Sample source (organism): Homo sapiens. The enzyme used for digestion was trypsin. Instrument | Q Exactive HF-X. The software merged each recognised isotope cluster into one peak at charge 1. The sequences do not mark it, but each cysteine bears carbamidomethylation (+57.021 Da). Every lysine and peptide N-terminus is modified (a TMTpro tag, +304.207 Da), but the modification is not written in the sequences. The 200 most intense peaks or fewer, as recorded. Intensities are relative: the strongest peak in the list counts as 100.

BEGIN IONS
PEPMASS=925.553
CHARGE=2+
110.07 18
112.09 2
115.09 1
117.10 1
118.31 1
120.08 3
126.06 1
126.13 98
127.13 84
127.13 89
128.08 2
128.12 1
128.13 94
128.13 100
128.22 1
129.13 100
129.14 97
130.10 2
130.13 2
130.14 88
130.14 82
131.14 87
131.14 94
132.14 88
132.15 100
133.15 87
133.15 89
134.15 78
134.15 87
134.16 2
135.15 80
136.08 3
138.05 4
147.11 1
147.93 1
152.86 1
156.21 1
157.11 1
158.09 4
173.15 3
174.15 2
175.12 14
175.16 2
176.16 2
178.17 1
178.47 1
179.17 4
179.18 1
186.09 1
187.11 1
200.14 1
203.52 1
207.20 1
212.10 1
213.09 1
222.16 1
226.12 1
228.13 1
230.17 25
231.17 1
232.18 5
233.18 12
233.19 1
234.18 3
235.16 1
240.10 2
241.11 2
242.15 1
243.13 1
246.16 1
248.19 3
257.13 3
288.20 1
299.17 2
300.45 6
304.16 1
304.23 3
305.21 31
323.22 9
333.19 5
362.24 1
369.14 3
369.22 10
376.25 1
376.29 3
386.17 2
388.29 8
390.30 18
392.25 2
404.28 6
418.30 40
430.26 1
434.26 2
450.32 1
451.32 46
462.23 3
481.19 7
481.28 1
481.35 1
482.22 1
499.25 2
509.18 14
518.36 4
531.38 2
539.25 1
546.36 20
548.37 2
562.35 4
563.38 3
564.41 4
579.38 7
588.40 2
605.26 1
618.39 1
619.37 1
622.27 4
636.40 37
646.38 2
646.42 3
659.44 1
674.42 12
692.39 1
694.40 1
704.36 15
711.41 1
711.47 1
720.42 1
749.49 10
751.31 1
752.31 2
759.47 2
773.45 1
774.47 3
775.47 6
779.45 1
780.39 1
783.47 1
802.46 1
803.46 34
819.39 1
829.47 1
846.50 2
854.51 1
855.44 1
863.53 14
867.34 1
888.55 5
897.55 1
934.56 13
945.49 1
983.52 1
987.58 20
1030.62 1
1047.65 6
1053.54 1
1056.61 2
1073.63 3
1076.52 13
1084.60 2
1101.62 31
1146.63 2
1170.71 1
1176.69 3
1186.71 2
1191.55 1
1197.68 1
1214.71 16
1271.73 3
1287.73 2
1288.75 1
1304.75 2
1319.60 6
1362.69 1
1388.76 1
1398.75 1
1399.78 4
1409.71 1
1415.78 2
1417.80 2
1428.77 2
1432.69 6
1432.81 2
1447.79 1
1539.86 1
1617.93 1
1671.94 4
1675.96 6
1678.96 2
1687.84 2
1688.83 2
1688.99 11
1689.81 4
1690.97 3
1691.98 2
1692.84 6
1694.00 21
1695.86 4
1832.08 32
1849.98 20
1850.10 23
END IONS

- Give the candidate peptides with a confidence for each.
  LQQELANIGQK
Certainty: 99%

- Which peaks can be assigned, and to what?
  126.13: reporter; 127.13: reporter; 127.13: reporter; 128.13: reporter; 128.13: reporter; 129.13: reporter; 129.14: reporter; 130.13: reporter; 130.14: reporter; 130.14: reporter; 131.14: reporter; 131.14: reporter; 132.14: reporter; 132.15: reporter; 133.15: reporter; 133.15: reporter; 134.15: reporter; 134.15: reporter; 134.16: reporter; 135.15: reporter; 158.09: internal AN-CO; 186.09: internal AN; 200.14: internal NI-CO; 228.13: internal NI; 243.13: internal EL; 257.13: internal QQ; 299.17: internal LAN; 305.21: whole tag; 386.17: internal QQE; 390.30: a1; 418.30: b1; 451.32: y1; 499.25: internal QQEL; 518.36: a2; 546.36: b2; 562.35: y2-NH3; 579.38: y2; 618.39: y3-H2O; 619.37: y3-NH3; 636.40: y3; 646.42: a3; 674.42: b3; 749.49: y4; 775.47: a4; 803.46: b4; 846.50: y5-NH3; 863.53: y5; 934.56: y6; 987.58: b6; 1030.62: y7-NH3; 1047.65: y7; 1073.63: a7; 1084.60: b7-NH3; 1101.62: b7; 1176.69: y8; 1186.71: a8; 1197.68: b8-NH3; 1214.71: b8; 1271.73: b9; 1287.73: y9-NH3; 1304.75: y9; 1399.78: b10; 1415.78: y10-NH3; 1432.81: y10; 1850.10: prec

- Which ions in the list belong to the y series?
  y1, y2, y3, y4, y5, y6, y7, y8, y9 and y10.